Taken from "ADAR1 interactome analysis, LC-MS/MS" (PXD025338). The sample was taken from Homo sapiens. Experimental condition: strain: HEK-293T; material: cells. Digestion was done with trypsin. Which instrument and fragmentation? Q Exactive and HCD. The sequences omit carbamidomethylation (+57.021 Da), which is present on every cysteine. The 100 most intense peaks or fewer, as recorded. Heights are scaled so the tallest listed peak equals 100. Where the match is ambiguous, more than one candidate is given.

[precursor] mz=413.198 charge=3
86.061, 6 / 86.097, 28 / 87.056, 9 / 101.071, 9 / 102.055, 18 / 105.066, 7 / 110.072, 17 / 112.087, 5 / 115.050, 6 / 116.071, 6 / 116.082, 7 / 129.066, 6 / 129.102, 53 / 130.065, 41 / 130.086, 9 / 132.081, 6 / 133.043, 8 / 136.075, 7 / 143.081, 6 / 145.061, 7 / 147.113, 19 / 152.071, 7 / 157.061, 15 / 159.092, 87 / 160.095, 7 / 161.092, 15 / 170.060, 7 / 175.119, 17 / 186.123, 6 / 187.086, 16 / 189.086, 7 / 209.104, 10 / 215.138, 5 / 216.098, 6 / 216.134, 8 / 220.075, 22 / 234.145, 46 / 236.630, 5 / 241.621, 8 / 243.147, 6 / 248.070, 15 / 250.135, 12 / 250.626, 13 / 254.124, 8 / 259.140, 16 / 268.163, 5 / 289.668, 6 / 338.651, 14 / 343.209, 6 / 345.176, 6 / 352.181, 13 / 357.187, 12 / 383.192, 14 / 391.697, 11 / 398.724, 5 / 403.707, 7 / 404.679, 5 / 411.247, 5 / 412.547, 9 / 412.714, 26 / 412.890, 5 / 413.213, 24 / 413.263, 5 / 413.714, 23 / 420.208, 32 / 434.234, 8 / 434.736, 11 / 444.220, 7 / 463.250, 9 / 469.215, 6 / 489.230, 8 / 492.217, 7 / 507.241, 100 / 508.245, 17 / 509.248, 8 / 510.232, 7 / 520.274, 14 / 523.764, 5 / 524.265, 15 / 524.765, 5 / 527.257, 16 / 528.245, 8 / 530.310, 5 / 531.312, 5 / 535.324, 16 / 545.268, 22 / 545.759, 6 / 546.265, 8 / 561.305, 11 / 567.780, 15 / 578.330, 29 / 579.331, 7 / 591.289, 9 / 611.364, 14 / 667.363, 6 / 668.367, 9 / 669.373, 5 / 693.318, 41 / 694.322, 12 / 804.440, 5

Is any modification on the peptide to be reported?
None.

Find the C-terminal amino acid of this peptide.
K = lysine.

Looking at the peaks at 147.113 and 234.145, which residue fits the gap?
The peaks are 87.032 apart, matching serine (S) with residue mass 87.032.

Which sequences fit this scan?
GGKNSTWSGESK
ID confidence: 99%

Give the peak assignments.
- y1, 147.113
- y2, 234.145
- y4, 420.208
- y5, 507.241
- y5²⁺, 254.124
- y6, 693.318
- b2, 115.050
- b3, 243.147
- b4, 357.187
- b5, 444.220
- b6, 545.268
- y1-H2O, 129.102
- y1-NH3, 130.086
- y2-H2O, 216.134
- y3-H2O, 345.176
- y5-H2O, 489.230
- y6-NH3²⁺, 338.651
- b6-H2O, 527.257
- b6-NH3, 528.245
- a2, 87.056
- imm. E, 102.055
- imm. W, 159.092
- imm. W M+1, 160.095
- y5 M+1, 508.245
- y5 M+2, 509.248
- y6 M+1, 694.322

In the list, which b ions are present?
b2, b3, b4, b5 and b6.

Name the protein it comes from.
Nucleolin (NCL, P19338), residues 475 to 486.

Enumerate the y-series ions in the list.
y1, y2, y4, y5 and y6.